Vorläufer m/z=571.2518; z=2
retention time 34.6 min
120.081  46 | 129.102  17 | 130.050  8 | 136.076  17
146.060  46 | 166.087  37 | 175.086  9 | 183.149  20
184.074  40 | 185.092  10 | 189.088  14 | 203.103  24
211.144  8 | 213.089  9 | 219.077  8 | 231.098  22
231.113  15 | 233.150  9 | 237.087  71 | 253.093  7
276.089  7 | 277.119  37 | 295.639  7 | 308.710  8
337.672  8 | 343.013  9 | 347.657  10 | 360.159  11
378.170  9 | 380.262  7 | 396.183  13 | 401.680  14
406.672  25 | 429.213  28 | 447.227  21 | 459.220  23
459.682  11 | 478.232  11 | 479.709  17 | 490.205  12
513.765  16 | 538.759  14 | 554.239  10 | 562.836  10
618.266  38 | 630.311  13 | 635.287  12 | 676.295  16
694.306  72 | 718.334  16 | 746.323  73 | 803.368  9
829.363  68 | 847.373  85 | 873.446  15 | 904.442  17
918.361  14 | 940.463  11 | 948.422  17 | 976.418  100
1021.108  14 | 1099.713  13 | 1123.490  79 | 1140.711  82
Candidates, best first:
- MRDSQQTEF (secure, 98%)
PTMs: none; Molecular formula: C46H72N14O18S; Monoisotopic mass: 1140.4870 Da; Precursor error: +1.8 ppm; Share of listed intensity explained: 37%; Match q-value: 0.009; Taxon: Homo sapiens; Measured neutral mass: 1140.489 Da
Marked peaks: y1 at 166.087, y3 at 396.183, b4 at 490.205, b5 at 618.266, b6 at 746.323, b7 at 847.373, b8 at 976.418, y2-H2O at 277.119, y3-H2O at 378.170, b7-H2O at 829.363, b8-H2O 2+ at 479.709, a6 at 718.334, a8 at 948.422, imm F at 120.081

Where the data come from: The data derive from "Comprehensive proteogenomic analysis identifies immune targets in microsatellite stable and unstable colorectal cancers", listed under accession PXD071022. Biological source: Homo sapiens. Experimental condition: material: primary tumor tissue (colon); clinical group: colorectal adenocarcinoma; extract: HLA class I peptides (W6/32 immunoprecipitation). The peptides under study were measured in the absence of a protease digestion step. What were the spectra measured on? Orbitrap Ascend.